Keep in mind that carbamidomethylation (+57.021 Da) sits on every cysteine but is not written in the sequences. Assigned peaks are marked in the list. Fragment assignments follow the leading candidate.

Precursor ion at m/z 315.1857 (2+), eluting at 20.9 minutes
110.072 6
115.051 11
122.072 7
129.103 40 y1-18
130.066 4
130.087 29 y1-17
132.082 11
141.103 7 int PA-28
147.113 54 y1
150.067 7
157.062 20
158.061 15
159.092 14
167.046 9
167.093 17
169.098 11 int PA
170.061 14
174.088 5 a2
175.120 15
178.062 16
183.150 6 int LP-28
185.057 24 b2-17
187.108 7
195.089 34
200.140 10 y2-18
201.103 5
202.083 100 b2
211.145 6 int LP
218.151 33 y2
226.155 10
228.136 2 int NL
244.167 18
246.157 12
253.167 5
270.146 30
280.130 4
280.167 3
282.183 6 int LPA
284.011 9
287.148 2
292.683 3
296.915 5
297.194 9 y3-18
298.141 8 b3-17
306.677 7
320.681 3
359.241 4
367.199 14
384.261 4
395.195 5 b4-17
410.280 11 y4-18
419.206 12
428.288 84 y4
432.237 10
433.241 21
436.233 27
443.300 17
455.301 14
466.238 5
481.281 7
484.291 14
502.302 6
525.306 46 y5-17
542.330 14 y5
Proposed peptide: SNLPAK 0.85; alternatively something unlisted 0.15
Formula: C27H48N8O9; Calculated monoisotopic mass: 628.3544 Da; Precursor error: +3.8 ppm; Backbone bonds with an ion: 4 of 5; Precursor neutral mass: 628.357 Da

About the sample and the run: This sample is of Homo sapiens origin. enzyme=trypsin. Precursors were fragmented using HCD.